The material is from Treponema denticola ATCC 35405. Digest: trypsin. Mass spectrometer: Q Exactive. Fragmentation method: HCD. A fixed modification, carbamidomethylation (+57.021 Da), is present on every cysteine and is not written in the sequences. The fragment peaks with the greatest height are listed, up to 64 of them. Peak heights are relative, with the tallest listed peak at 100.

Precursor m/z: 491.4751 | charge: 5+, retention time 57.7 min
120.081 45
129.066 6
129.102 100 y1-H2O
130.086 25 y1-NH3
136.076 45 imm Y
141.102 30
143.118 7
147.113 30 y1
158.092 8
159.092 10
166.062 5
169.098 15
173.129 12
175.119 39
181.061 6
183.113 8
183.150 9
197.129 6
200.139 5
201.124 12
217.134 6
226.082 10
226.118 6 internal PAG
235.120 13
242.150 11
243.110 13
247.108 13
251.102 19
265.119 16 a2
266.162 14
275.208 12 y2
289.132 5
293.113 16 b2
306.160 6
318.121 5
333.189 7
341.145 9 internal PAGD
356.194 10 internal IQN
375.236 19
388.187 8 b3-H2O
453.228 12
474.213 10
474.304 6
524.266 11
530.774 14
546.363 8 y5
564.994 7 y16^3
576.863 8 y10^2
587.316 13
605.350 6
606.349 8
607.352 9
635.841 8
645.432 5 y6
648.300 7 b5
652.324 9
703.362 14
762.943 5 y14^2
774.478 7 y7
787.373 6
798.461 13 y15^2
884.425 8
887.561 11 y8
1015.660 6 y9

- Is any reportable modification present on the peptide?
  No modifications to list.

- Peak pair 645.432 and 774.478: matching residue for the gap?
  The residue mass of glutamate (E) is 129.043, which matches the gap of 129.046.

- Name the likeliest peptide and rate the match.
  EYIQNLPAGDTVHKIEVTGLKK
Confidence: 0.99

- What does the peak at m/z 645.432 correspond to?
  m/z 645.432 is due to y6, that is, the last 6 residues (VTGLKK), charge 1+.

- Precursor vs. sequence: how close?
  By calculation the m/z is 491.4738, which means an error of +2.7 ppm.

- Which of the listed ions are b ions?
  b2 and b5.